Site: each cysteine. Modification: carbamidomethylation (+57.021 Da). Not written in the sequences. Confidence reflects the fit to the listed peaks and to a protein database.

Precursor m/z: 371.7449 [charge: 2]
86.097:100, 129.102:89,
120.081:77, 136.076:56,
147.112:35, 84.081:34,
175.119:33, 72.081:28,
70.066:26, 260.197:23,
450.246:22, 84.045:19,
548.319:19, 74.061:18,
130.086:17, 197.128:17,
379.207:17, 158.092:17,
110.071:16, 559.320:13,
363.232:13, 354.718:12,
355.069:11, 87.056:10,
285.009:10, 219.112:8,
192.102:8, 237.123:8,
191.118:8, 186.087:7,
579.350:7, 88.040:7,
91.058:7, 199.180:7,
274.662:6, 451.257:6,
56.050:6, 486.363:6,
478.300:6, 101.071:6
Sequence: NAALLLK (prob. 0.98)
Modified residues: none | Formula: C34H63N9O9 | Monoisotopic mass: 741.4749 Da | Matched intensity: 43% | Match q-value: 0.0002 | From protein: ADF-H domain-containing protein (A0A7M7Q117) | Location: 28-34 | Order not shown by the fragments: N1-A2
Peak assignments:
86.097:100 (imm L/I), 129.102:89 (y(1)-H2O),
120.081:77 (?), 136.076:56 (?),
147.112:35 (y(1)), 84.081:34 (imm K-NH3),
175.119:33 (?), 72.081:28 (?),
70.066:26 (?), 260.197:23 (y(2)),
450.246:22 (?), 84.045:19 (?),
548.319:19 (?), 74.061:18 (?),
130.086:17 (y(1)-NH3), 197.128:17 (?),
379.207:17 (?), 158.092:17 (a(2)),
110.071:16 (?), 559.320:13 (?),
363.232:13 (prec-NH3 2+), 354.718:12 (?),
355.069:11 (?), 87.056:10 (a(1)),
285.009:10 (?), 219.112:8 (?),
192.102:8 (?), 237.123:8 (?),
191.118:8 (?), 186.087:7 (b(2)),
579.350:7 (b(6)-NH3), 88.040:7 (?),
91.058:7 (?), 199.180:7 (?),
274.662:6 (?), 451.257:6 (?),
56.050:6 (?), 486.363:6 (y(4)),
478.300:6 (?), 101.071:6 (?)

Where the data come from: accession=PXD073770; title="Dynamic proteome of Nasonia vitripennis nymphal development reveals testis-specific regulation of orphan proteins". The biological source of the sample is Nasonia vitripennis. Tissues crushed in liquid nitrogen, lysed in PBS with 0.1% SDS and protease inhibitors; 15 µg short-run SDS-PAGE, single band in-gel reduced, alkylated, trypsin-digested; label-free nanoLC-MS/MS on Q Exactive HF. Enzyme used for proteolysis: trypsin. Measured on Q Exactive HF.